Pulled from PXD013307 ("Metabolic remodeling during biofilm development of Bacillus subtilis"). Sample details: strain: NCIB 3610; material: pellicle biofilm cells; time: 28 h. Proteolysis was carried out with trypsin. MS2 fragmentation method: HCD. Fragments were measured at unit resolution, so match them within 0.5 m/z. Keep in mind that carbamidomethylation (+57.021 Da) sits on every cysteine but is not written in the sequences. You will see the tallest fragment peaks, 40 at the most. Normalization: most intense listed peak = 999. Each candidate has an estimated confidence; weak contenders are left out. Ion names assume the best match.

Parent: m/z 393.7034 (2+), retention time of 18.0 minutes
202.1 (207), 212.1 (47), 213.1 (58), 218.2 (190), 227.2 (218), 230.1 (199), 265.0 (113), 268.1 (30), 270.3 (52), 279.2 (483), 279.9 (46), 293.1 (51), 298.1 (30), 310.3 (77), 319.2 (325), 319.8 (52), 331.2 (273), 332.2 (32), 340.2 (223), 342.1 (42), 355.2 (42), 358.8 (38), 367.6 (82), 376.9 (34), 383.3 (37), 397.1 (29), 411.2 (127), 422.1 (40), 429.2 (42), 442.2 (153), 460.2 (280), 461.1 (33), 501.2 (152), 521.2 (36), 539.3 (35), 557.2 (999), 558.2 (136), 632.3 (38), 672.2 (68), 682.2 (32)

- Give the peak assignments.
  218.2: y2
331.2: y3
460.2: y4
557.2: y5
279.2: y5^2+
672.2: y6
230.1: b2
442.2: y4-H2O
539.3: y5-H2O
212.1: b2-H2O
213.1: b2-NH3
202.1: a2
461.1: y4 iso1
558.2: y5 iso1

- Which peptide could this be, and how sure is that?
  NDPELAK
Est. probability: 99%

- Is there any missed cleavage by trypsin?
  None present.